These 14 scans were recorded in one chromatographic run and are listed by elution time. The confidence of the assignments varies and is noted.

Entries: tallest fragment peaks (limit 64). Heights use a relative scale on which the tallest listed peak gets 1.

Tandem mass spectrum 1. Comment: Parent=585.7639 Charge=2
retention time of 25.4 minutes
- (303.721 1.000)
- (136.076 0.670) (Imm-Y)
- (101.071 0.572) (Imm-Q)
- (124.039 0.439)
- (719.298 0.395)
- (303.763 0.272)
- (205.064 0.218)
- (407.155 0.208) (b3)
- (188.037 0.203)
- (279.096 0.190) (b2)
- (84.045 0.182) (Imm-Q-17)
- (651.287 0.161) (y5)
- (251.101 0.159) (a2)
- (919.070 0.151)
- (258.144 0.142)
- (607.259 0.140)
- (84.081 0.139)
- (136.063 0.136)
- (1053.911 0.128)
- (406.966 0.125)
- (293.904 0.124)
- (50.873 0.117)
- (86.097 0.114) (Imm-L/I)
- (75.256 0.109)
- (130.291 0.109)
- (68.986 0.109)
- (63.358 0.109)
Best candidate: YDQISQNM[+15.9949]R, 90%
Mass error: -0.2 ppm
Stretches of unproven order: Y1-D2, S5-R9

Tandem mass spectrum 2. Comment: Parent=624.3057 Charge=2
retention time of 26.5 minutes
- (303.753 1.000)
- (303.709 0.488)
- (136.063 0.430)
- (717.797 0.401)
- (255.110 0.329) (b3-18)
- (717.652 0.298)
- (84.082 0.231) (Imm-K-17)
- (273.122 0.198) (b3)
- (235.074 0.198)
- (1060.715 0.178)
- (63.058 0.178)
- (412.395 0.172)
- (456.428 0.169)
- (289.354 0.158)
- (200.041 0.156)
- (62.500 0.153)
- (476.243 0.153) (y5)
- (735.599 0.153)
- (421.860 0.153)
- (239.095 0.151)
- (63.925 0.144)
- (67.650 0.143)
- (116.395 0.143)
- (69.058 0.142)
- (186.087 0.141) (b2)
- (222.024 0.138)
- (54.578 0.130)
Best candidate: ANSM[+15.9949]PAALSGGQK, 90%
Mass error: -0.6 ppm
Species: Fructobacillus tropaeoli
Stretches of unproven order: A1-N2, M4-L8, S9-K13

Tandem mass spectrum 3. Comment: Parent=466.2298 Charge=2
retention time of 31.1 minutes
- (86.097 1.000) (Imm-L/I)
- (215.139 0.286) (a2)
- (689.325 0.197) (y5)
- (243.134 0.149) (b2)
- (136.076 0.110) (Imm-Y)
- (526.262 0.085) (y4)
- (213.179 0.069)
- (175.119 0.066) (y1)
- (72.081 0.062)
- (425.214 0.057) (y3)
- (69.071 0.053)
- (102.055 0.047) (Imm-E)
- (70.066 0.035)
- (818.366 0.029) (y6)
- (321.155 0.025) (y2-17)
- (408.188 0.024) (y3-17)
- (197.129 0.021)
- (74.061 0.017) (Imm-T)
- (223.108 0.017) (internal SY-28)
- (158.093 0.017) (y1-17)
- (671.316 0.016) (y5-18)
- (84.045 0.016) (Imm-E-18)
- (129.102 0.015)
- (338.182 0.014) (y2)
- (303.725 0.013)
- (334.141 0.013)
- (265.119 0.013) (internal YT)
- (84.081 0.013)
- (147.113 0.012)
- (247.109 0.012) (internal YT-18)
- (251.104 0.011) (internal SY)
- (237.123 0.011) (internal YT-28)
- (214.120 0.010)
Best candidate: IEYTSYR, 99%
Mass error: +0.4 ppm
Species: Fructobacillus tropaeoli
Stretches of unproven order: none

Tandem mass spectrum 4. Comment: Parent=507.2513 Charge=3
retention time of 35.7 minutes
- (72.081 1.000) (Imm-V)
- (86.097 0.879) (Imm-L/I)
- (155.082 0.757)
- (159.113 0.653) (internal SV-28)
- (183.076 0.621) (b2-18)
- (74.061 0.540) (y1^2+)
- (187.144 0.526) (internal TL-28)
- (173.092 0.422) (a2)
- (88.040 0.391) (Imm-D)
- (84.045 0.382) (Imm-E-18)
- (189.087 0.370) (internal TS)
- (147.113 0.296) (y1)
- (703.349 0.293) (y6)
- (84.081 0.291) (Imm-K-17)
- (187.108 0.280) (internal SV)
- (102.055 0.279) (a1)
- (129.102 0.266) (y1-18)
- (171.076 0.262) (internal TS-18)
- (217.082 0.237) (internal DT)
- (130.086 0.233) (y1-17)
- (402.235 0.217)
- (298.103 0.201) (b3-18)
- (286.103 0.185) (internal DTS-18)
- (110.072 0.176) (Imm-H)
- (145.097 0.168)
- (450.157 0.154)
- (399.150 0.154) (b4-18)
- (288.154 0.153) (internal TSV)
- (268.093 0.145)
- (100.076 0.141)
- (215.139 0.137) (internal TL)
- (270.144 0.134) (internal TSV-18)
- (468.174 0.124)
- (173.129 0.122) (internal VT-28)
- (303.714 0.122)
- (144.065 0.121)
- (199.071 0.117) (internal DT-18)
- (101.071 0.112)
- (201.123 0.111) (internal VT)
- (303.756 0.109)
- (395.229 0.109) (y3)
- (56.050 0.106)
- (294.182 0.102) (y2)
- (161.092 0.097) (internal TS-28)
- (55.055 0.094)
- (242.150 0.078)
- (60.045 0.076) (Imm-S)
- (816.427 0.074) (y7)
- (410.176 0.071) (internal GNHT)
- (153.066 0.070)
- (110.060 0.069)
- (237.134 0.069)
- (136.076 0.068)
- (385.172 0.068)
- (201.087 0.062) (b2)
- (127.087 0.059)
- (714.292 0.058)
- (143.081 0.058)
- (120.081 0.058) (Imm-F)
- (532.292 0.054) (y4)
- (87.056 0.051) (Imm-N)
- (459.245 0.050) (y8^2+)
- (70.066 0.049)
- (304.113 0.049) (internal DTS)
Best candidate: EADTSVTLGNHTFK, 99%
Mass error: +0.4 ppm
Species: Fructobacillus tropaeoli
Stretches of unproven order: E1-A2, D3-V6, G9-N10

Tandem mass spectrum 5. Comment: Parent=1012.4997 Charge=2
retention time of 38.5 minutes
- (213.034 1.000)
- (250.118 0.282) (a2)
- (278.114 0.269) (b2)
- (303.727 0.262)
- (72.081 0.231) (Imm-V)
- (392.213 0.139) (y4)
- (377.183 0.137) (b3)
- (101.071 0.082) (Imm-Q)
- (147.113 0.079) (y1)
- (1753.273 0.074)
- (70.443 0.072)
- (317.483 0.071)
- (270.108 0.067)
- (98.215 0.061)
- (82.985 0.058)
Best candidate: NYVDATVANQTPSATVSSAK, 60%; alternatively other, 40%

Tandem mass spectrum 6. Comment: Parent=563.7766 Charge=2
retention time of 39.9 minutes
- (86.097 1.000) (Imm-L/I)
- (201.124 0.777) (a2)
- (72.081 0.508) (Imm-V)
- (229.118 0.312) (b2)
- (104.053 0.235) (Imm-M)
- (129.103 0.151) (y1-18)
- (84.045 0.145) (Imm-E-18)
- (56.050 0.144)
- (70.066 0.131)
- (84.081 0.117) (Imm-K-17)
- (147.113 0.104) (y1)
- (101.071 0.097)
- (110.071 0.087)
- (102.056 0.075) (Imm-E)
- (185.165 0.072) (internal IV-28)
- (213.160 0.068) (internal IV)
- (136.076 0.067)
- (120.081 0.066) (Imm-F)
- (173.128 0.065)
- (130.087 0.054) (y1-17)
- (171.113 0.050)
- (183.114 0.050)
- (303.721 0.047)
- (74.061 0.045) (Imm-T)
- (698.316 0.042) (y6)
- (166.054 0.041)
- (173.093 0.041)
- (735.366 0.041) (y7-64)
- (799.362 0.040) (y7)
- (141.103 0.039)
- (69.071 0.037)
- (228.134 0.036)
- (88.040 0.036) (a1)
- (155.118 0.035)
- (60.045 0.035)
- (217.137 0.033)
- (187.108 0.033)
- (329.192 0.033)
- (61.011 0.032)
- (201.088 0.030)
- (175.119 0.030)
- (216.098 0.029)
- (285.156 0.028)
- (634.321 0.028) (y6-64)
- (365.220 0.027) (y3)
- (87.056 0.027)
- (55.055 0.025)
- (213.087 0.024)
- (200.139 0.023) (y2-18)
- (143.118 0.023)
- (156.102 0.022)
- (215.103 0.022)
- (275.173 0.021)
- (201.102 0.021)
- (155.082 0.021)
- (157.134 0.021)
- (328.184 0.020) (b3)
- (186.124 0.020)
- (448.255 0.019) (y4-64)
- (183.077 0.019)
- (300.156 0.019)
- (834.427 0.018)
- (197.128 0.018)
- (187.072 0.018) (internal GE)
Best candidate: DIVTGEM[+15.9949]FAK, 99%
Mass error: +0.9 ppm
Species: Fructobacillus tropaeoli
Stretches of unproven order: D1-I2, G5-M7, F8-A9

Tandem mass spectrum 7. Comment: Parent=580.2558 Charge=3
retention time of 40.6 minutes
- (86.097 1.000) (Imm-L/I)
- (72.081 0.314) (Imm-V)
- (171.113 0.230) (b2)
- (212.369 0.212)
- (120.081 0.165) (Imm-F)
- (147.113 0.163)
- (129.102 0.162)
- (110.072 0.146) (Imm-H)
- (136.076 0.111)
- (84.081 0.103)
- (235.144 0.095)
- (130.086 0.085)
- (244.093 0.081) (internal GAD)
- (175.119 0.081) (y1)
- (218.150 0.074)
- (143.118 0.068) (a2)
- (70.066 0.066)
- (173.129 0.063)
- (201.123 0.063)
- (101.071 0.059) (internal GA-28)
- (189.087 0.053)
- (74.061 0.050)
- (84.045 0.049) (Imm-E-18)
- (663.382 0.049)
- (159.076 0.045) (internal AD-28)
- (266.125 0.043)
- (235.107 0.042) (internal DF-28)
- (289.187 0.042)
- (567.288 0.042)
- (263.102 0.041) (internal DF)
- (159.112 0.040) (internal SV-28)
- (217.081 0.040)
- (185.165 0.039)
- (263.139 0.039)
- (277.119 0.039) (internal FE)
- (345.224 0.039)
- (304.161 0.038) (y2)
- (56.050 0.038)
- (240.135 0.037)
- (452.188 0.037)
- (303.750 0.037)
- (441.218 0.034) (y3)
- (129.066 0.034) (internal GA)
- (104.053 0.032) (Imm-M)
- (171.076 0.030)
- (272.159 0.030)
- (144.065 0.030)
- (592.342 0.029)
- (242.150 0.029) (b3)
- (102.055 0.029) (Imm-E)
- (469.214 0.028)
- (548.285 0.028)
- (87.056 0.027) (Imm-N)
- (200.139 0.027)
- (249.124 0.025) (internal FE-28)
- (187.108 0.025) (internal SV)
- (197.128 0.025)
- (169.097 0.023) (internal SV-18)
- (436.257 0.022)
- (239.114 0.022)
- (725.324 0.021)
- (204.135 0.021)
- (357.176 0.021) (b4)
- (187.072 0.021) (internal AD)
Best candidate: LGADFEM[+15.9949]SVNSMHER, 50%; alternatively LGADFEMSVNSM[+15.9949]HER, 40%
The fragments leave the site open.
Species: Fructobacillus tropaeoli

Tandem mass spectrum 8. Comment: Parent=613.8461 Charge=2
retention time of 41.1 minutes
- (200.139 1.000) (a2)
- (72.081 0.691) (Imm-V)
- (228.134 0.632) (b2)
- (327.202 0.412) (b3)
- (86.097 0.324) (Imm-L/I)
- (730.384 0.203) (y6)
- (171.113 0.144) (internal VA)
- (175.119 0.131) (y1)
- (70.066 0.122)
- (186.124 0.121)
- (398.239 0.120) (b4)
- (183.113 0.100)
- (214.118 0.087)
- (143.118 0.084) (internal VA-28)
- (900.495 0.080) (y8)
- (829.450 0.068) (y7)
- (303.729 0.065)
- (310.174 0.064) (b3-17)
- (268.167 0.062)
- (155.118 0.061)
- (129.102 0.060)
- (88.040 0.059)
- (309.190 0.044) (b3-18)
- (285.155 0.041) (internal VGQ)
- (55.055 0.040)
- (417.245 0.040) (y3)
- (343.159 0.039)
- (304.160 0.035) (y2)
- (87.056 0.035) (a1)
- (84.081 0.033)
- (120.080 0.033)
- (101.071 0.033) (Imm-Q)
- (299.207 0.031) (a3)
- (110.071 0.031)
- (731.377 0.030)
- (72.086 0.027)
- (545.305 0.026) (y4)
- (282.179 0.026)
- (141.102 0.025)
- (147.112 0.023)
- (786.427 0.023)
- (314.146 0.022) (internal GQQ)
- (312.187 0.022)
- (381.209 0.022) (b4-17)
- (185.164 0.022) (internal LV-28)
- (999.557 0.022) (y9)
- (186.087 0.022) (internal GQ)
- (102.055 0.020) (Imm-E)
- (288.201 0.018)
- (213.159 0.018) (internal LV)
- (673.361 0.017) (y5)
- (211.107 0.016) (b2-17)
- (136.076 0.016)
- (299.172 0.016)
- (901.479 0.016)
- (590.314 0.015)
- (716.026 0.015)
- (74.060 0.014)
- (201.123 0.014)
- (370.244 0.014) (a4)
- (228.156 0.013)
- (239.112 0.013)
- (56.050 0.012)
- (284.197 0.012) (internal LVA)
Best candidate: NLVAVGQQIER, 99%
Mass error: -0.2 ppm
Stretches of unproven order: N1-L2

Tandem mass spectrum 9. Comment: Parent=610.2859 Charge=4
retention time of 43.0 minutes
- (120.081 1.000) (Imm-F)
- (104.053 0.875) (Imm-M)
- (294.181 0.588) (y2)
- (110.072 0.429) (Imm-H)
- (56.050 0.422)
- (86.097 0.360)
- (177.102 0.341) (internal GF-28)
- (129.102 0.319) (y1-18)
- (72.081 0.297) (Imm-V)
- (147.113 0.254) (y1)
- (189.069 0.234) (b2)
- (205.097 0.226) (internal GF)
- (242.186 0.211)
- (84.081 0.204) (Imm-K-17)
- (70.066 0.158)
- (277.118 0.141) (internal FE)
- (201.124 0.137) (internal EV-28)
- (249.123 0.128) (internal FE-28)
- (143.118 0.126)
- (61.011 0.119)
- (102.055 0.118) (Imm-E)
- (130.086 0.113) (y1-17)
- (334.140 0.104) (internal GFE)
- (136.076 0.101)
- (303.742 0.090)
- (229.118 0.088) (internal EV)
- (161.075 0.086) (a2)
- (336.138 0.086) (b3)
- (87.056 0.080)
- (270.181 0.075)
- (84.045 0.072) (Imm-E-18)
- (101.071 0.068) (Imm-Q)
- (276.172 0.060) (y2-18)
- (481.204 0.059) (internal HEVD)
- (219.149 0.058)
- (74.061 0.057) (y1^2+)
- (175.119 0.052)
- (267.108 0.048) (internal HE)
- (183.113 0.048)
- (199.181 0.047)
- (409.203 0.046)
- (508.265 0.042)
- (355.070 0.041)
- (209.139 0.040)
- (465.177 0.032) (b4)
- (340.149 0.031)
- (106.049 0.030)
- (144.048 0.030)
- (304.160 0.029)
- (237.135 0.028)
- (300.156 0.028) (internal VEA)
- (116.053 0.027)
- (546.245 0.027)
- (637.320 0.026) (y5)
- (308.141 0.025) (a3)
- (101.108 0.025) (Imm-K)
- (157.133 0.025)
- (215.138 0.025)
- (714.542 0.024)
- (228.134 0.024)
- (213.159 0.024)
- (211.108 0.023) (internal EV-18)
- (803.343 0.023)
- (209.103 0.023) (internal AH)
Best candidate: MGFEVEAAHHEVAAGQHEVDFK, 90%
Mass error: +1.0 ppm
Species: Fructobacillus tropaeoli
Stretches of unproven order: M1-G2, V5-H17, E18-D20

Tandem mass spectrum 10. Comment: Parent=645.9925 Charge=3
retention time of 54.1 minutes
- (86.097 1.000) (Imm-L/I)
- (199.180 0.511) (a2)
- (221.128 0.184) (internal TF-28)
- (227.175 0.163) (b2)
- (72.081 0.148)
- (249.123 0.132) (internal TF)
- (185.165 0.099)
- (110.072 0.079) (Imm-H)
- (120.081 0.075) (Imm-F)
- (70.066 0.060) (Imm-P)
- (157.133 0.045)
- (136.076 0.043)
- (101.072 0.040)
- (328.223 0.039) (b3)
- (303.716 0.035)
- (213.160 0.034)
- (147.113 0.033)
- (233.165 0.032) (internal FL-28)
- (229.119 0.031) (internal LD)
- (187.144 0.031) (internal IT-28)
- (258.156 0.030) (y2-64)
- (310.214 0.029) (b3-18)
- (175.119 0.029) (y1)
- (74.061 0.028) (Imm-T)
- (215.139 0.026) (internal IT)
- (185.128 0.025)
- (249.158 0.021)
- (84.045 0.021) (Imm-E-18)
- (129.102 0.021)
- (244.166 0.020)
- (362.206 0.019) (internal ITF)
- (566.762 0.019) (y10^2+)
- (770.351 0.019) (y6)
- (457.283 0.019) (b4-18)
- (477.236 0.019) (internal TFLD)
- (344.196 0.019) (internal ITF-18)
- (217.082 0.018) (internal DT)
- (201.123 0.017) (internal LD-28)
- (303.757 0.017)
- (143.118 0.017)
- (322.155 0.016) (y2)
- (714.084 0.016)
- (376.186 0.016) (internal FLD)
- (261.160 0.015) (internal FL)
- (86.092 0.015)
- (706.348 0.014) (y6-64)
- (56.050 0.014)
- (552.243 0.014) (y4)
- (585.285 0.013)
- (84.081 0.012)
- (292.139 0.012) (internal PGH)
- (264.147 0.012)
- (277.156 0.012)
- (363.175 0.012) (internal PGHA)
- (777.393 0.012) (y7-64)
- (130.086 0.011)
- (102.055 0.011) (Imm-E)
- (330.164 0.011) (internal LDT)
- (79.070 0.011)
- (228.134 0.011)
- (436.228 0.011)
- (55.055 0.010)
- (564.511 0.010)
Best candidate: LITFLDTPGHAAFTEM[+15.9949]R, 90%
Mass error: -0.2 ppm
Species: Fructobacillus tropaeoli
Stretches of unproven order: F4-T7, P8-A11, A12-F13, T14-E15

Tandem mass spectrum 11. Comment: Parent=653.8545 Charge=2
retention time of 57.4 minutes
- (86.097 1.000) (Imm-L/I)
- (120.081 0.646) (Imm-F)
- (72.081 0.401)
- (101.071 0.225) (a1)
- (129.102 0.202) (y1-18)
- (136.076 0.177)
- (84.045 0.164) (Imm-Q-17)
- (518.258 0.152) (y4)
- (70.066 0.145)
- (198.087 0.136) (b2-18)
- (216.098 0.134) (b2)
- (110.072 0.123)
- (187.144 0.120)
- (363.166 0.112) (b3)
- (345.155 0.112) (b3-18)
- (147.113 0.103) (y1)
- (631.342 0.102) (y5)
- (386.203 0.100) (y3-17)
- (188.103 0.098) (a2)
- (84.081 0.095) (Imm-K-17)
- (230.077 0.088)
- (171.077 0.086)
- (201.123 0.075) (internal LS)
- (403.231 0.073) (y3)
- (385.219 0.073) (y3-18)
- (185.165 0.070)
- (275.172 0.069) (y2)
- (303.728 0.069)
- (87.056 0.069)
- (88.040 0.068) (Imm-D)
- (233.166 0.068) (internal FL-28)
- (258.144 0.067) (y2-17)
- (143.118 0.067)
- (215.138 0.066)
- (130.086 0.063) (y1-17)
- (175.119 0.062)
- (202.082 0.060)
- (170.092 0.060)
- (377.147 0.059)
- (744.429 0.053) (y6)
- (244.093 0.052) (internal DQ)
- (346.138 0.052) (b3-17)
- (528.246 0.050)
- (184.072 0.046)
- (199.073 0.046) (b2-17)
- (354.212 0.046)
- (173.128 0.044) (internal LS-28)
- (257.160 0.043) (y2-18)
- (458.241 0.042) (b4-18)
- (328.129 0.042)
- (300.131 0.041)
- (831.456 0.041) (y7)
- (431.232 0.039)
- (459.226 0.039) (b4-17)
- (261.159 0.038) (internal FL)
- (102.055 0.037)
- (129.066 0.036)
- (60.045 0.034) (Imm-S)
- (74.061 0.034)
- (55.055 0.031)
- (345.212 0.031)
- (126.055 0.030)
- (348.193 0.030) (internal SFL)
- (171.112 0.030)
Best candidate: QSFLSLIDQQK, 99%
Mass error: +1.2 ppm
Species: Fructobacillus tropaeoli
Stretches of unproven order: Q1-S2

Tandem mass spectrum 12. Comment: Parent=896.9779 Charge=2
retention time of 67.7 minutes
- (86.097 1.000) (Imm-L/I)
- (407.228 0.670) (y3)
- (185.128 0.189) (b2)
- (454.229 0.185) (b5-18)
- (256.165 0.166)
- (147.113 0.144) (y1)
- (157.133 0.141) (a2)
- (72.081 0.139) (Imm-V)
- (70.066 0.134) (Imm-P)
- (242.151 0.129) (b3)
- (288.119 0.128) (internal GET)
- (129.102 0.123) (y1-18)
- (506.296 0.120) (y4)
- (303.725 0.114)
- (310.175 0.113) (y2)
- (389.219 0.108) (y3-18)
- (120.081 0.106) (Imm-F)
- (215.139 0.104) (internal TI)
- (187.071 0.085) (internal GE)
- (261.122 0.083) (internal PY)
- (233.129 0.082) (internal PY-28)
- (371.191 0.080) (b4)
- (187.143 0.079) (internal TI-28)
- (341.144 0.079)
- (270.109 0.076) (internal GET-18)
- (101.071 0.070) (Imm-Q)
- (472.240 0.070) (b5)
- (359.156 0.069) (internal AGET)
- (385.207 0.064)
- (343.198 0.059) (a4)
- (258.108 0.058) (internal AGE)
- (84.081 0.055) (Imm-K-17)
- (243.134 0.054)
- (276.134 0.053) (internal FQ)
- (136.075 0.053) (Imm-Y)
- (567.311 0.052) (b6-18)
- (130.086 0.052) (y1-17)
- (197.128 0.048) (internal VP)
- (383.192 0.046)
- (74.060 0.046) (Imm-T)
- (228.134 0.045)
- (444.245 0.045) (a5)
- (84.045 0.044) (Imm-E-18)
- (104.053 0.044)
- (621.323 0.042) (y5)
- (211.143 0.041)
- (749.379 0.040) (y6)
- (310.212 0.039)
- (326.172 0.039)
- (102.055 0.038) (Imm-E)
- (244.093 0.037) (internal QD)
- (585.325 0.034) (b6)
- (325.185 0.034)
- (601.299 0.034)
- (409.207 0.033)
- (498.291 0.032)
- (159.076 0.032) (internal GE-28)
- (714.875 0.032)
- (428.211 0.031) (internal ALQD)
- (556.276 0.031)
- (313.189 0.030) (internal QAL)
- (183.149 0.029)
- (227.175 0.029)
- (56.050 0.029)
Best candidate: LAGETIFQALQDVPYK, 99%
Mass error: +0.3 ppm
Species: Fructobacillus tropaeoli
Stretches of unproven order: L1-A2, F7-L10

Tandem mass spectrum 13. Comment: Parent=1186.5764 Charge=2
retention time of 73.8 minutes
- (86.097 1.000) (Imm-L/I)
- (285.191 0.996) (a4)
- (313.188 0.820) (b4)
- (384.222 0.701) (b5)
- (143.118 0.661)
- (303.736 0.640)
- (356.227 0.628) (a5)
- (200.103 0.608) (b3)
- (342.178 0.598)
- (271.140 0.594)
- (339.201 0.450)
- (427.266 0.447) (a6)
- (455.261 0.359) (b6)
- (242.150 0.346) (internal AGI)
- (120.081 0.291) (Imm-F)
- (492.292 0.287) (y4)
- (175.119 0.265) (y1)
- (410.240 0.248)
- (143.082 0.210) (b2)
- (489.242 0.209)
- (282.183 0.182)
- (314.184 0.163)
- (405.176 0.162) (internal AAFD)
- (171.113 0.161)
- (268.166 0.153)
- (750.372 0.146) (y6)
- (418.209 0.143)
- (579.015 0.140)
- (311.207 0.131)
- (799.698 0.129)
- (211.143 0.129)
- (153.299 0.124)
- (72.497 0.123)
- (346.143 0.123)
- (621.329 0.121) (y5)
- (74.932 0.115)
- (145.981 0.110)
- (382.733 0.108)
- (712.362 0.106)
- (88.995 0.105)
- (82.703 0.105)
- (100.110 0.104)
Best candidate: AAGIAAFDTVFTNLDDEEGFIR, 90%
Mass error: +2.1 ppm
Species: Fructobacillus tropaeoli
Stretches of unproven order: F7-D16, G19-I21

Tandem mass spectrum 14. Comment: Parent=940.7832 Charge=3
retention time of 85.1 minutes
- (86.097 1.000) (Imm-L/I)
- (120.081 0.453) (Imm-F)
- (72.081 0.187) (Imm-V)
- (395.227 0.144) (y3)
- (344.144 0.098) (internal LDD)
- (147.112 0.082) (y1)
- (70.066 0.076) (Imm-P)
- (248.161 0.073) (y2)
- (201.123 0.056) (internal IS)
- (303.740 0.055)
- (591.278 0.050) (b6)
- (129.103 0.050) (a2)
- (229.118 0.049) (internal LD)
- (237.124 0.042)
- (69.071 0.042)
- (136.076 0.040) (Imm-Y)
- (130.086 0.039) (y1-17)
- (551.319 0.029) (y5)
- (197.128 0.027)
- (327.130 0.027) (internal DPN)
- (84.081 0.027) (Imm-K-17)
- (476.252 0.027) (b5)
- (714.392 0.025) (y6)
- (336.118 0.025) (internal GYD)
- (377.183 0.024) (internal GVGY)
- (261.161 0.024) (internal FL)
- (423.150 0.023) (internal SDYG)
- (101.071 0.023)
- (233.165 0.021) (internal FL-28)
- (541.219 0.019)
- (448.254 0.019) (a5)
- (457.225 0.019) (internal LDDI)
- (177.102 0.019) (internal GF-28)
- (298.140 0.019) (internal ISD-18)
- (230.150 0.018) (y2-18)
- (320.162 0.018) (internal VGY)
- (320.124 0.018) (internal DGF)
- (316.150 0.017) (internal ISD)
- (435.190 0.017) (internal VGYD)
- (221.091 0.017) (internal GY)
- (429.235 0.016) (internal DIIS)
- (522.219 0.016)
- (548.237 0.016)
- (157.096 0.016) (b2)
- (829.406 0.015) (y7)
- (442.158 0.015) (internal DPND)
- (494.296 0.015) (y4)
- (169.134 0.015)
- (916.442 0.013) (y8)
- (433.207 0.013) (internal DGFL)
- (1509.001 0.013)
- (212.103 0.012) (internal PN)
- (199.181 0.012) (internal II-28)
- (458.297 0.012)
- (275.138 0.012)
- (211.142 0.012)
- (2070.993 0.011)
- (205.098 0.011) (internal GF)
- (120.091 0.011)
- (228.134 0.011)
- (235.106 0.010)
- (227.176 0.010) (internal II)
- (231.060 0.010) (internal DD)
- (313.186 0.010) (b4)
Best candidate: VGVGYDPNDVDGFLDDIISDYGVFTK, 90%
Mass error: +3.5 ppm
Stretches of unproven order: V1-G2, V3-G4, P7-I18

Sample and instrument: The sample was taken from Fructobacillus tropaeoli. The study examines how the lactic acid bacterium Fructobacillus tropaeoli CRL 2034 makes selenoproteins. Cells were grown with 0 or 5 ppm selenium, and their cell-free extracts were separated by size-exclusion chromatography with selenium detection by ICP-MS. The main selenium peak was then digested and analysed by shotgun proteomics. Conditions of this sample: strain: CRL 2034; material: cell-free extract; medium: MRSf; time: 24 h growth; extract: size-exclusion chromatography selenium peak fraction, trypsin digest. Digestion of the proteins employed trypsin. Which instrument and fragmentation? Q Exactive HF and HCD.